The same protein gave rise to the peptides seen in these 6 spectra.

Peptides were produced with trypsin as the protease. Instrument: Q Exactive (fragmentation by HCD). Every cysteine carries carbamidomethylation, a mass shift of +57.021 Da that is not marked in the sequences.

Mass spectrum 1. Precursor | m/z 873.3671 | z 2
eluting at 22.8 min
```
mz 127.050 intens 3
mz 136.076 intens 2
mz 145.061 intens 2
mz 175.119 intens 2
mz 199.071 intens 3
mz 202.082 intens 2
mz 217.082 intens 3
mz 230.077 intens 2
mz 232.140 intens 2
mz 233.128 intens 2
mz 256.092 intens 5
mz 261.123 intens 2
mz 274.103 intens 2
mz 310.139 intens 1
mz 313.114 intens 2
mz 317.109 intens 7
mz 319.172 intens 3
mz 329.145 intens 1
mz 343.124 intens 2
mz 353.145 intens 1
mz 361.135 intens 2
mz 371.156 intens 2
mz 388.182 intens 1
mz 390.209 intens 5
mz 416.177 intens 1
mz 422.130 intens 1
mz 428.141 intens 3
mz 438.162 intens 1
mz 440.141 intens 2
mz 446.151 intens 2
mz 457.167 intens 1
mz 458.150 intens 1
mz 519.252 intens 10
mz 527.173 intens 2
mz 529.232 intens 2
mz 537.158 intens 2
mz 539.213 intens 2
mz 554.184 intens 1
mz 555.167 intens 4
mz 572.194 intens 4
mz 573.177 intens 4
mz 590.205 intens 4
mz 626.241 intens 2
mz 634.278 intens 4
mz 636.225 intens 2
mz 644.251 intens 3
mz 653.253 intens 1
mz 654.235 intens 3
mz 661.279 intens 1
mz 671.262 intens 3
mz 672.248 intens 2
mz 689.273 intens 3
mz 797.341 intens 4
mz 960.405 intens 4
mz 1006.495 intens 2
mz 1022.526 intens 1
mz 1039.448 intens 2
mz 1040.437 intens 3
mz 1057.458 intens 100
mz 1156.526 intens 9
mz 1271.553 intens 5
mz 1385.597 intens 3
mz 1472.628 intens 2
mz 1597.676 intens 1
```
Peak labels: 127.050 b2-18, 136.076 Imm-Y, 145.061 b2, 175.119 y1, 199.071 int. SE-18, 202.082 int. SN, 217.082 int. SE, 230.077 int. ND, 232.140 y2, 233.128 int. PY-28, 256.092 b3-18, 261.123 int. PY, 274.103 b3, 317.109 int. SND, 319.172 y3, 329.145 int. NDV, 343.124 b4-18, 361.135 b4, 390.209 y4, 416.177 int. SNDV, 446.151 int. ESND, 457.167 b5-18, 458.150 b5-17, 519.252 y5, 529.232 y9^2, 539.213 int. PYYD, 572.194 b6-18, 573.177 b6-17, 590.205 b6, 634.278 y6, 661.279 a7, 671.262 b7-18, 672.248 b7-17, 689.273 b7, 797.341 y7, 960.405 y8, 1039.448 y9-18, 1040.437 y9-17, 1057.458 y9, 1156.526 y10, 1271.553 y11, 1385.597 y12, 1472.628 y13
Hits:
1) GSESNDVPYYDEASGR: very high

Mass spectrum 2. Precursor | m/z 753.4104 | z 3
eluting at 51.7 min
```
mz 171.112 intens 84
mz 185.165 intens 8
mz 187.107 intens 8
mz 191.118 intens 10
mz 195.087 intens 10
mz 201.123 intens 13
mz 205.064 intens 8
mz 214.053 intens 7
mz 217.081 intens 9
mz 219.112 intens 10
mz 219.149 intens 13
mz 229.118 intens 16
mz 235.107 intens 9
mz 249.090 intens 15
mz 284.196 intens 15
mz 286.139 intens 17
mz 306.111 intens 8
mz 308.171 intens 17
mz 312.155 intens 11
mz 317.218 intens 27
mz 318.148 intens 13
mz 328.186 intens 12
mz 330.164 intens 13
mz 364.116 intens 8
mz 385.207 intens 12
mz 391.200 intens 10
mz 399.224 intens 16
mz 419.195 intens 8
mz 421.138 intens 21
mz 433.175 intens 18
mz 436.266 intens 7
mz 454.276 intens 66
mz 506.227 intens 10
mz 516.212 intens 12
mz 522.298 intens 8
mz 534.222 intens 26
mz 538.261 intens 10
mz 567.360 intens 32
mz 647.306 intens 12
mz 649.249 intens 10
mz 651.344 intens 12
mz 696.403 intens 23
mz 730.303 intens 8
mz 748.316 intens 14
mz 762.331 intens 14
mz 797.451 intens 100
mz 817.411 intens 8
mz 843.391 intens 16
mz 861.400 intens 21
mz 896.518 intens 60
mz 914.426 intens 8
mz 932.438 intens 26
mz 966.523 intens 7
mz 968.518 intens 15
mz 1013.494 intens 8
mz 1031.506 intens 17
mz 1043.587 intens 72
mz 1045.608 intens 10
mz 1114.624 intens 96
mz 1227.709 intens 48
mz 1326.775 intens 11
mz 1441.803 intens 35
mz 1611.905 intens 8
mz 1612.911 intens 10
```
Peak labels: 171.112 b2, 191.118 int. AF-28, 195.087 int. HG, 201.123 int. VT, 205.064 int. M(ox)G, 217.081 int. DT, 219.112 int. AF, 229.118 int. LD, 249.090 int. TM(ox), 284.196 b3, 286.139 int. GID, 306.111 int. TM(ox)G, 308.171 int. IHG, 312.155 int. LDT-18, 317.218 y3, 318.148 int. M(ox)GI, 328.186 int. VLD, 330.164 int. LDT, 364.116 int. DTM(ox), 385.207 int. GIDV, 399.224 b4, 419.195 int. TM(ox)GI, 421.138 int. DTM(ox)G, 433.175 int. M(ox)GID, 436.266 y4-18, 454.276 y4, 522.298 y9^2, 567.360 y5, 647.306 b6, 696.403 y6, 797.451 y7, 817.411 b8, 896.518 y8, 914.426 b9-18, 932.438 b9, 1013.494 b10-18, 1031.506 b10, 1043.587 y9, 1114.624 y10, 1227.709 y11, 1326.775 y12, 1441.803 y13, 1611.905 y15, 1612.911 y15 13C
Hits:
1) AVLDTM(ox)GIDVIAFVTEIHGIK: very high

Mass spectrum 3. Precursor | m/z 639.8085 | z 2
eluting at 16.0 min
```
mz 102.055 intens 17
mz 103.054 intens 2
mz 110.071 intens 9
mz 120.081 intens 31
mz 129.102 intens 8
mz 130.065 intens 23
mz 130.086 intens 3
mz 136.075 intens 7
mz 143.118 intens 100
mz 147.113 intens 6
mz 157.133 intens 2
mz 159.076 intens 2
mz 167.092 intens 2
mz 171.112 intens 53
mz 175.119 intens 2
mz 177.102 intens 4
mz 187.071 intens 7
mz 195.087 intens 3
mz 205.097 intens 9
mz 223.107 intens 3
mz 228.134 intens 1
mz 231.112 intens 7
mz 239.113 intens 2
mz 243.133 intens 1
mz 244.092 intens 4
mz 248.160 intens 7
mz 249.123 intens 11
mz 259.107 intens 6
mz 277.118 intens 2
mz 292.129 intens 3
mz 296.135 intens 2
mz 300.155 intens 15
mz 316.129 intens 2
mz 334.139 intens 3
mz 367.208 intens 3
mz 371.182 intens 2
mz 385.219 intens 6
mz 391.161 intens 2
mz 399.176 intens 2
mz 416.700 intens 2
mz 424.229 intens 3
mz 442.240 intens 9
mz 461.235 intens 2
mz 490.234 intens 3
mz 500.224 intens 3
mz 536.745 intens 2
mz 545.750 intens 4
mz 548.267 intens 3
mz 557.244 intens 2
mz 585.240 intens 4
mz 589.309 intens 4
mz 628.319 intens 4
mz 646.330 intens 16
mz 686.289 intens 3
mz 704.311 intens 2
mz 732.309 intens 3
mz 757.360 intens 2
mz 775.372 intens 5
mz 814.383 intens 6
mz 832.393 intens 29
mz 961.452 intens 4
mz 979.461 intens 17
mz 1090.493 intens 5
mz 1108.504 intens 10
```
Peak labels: 102.055 Imm-E, 110.071 Imm-H, 120.081 Imm-F, 129.102 y1-18, 130.086 y1-17, 143.118 a2, 147.113 y1, 159.076 int. GE-28, 167.092 int. GH-28, 171.112 b2, 177.102 int. FG-28, 187.071 int. GE, 195.087 int. GH, 205.097 int. FG, 239.113 int. HT, 243.133 int. IE, 244.092 int. GEG, 248.160 y2, 249.123 int. EF-28, 259.107 int. EF-18, 277.118 int. EF, 296.135 int. GHT, 300.155 b3, 316.129 int. EFG-18, 334.139 int. EFG, 367.208 y3-18, 385.219 y3, 391.161 int. FGEG, 399.176 int. GFGH, 416.700 y8^2, 424.229 y4-18, 442.240 y4, 490.234 y9^2, 545.750 y10-18^2, 589.309 y5, 628.319 y6-18, 646.330 y6, 757.360 y7-18, 775.372 y7, 814.383 y8-18, 832.393 y8, 961.452 y9-18, 979.461 y9, 1090.493 y10-18, 1108.504 y10
Hits:
1) GIEFGEGFGHTK: very high

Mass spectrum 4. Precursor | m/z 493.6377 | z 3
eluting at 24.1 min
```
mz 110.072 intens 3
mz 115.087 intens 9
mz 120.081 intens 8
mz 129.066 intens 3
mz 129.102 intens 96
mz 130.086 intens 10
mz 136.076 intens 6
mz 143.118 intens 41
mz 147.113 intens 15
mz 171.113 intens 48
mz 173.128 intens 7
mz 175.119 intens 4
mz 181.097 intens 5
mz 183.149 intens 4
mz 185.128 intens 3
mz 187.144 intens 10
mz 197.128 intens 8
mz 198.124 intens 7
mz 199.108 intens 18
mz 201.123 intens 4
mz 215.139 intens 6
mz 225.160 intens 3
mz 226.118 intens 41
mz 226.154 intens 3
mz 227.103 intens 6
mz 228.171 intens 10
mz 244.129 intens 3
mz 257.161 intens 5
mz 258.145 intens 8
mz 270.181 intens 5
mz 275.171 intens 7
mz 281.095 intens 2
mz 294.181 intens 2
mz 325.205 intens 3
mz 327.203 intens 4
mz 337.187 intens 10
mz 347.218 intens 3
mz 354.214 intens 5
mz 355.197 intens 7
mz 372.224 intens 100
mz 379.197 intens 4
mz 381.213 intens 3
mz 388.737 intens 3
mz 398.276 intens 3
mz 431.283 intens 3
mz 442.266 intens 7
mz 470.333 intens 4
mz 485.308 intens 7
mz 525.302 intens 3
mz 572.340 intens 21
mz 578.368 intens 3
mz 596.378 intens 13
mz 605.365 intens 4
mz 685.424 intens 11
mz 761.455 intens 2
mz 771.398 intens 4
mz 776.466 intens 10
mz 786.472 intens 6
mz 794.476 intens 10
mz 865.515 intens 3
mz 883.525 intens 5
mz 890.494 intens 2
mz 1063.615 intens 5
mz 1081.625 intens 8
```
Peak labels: 129.102 y1-18, 130.086 y1-17, 143.118 a2, 147.113 y1, 171.113 b2, 173.128 int. IS-28, 181.097 int. PT-18, 187.144 int. TI-28, 197.128 int. TI-18, 198.124 int. PQ-28, 199.108 int. PT, 201.123 int. IS, 215.139 int. TI, 226.118 int. PQ, 226.154 int. KP, 228.171 int. VK, 257.161 y2-18, 258.145 y2-17, 270.181 b3, 275.171 y2, 327.203 int. KPT, 347.218 b7^2, 354.214 y3-18, 355.197 y3-17, 372.224 y3, 388.737 b8-18^2, 398.276 b4, 442.266 y8^2, 485.308 y4, 572.340 y5, 578.368 b6-18, 596.378 b6, 605.365 y11^2, 685.424 y6, 776.466 b8-18, 786.472 y7, 794.476 b8, 865.515 y8-18, 883.525 y8, 1063.615 y10-18, 1081.625 y10
Hits:
1) VAVKPTPTISIPQK: very high

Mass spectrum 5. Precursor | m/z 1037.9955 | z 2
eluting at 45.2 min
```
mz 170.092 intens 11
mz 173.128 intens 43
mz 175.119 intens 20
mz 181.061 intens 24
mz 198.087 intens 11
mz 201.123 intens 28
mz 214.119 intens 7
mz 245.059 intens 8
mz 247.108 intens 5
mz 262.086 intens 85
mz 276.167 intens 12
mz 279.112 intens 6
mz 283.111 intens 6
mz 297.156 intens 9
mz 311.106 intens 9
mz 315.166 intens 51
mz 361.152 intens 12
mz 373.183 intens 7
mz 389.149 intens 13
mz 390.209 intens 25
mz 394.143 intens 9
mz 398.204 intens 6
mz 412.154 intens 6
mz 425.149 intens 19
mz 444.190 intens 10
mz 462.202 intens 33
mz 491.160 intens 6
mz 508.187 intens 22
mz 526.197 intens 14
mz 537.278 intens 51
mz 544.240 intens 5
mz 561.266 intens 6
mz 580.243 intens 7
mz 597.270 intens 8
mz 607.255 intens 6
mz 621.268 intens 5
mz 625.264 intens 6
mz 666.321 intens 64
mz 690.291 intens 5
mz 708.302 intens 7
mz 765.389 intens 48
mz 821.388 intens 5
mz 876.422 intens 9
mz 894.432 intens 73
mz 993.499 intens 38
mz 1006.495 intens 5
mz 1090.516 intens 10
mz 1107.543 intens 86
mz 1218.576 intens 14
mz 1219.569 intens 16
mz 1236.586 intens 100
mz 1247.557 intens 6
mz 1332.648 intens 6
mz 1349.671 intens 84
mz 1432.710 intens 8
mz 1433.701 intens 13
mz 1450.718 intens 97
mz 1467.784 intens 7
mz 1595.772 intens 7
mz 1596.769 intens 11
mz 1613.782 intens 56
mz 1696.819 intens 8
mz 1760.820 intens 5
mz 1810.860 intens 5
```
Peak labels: 173.128 a2, 175.119 y1, 201.123 b2, 214.119 int. VN, 262.086 int. NM(ox), 276.167 y2, 283.111 int. M(ox)Y-28, 297.156 b3-18, 311.106 int. M(ox)Y, 315.166 b3, 361.152 int. VNM(ox), 373.183 y3-17, 390.209 y3, 394.143 int. M(ox)YT-18, 398.204 b4-64, 412.154 int. M(ox)YT, 425.149 int. NM(ox)Y, 444.190 b4-18, 462.202 b4, 526.197 int. NM(ox)YT, 537.278 y4, 561.266 b5-64, 597.270 a5, 607.255 b5-18, 625.264 b5, 666.321 y5, 708.302 b6-18, 765.389 y6, 821.388 b7-18, 876.422 y7-18, 894.432 y7, 993.499 y8, 1090.516 y9-17, 1107.543 y9, 1218.576 y10-18, 1219.569 y10-17, 1236.586 y10, 1332.648 y11-17, 1349.671 y11, 1432.710 y12-18, 1433.701 y12-17, 1450.718 y12, 1595.772 y13-18, 1596.769 y13-18 13C, 1613.782 y13, 1696.819 y14-64, 1760.820 y14, 1810.860 y15-64
Hits:
1) TVNM(ox)YTLENVEVEFNTR: very high

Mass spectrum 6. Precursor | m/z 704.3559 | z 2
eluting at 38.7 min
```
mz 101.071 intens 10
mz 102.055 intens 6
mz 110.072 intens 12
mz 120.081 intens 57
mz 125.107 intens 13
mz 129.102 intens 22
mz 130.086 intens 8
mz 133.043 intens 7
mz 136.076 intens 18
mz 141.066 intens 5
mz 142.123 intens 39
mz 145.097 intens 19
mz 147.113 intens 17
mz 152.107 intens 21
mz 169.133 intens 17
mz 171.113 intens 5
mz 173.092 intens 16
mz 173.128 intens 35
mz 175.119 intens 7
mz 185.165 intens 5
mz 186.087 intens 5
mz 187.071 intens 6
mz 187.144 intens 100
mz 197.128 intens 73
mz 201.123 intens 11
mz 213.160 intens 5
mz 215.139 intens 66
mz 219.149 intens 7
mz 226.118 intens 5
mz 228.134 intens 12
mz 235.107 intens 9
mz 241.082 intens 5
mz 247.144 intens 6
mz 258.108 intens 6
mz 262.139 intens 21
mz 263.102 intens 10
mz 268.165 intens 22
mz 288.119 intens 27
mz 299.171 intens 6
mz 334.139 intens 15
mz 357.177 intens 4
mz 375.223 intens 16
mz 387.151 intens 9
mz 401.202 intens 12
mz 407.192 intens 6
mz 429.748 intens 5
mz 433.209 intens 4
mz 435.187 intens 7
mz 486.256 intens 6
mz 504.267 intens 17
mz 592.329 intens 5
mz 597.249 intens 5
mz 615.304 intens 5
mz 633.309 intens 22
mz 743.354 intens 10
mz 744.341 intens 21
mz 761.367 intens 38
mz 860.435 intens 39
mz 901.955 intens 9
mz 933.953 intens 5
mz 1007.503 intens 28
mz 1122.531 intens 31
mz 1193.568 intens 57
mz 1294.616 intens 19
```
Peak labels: 101.071 Imm-Q, 102.055 Imm-E, 120.081 Imm-F, 129.102 y1-18, 130.086 y1-17, 145.097 int. TA-28, 147.113 y1, 173.092 int. TA, 187.071 int. AD, 187.144 a2, 197.128 b2-18, 215.139 b2, 219.149 int. FV-28, 228.134 int. VQ, 235.107 int. DF-28, 247.144 int. FV, 258.108 int. QE, 262.139 y2, 263.102 int. DF, 268.165 b3-18, 288.119 int. TAD, 334.139 int. ADF, 357.177 int. VQE, 375.223 y3, 387.151 int. QEE, 401.202 b4, 433.209 int. ADFV, 435.187 int. TADF, 486.256 y4-18, 504.267 y4, 615.304 y5-18, 633.309 y5, 743.354 y6-18, 744.341 y6-17, 761.367 y6, 860.435 y7, 1007.503 y8, 1122.531 y9, 1193.568 y10, 1294.616 y11
Hits:
1) LTADFVQEELDK: very high

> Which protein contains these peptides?
Chorismate synthase (aroC, A3DDD8, Acetivibrio thermocellus).

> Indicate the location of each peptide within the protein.
LTADFVQEELDK (50-61), AVLDTMGIDVIAFVTEIHGIK (162-182), GIEFGEGFGHTK (265-276), GSESNDVPYYDEASGR (279-294), VAVKPTPTISIPQK (319-332), TVNMYTLENVEVEFNTR (333-349).

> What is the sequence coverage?
In residues: 92 of 394, or 23%.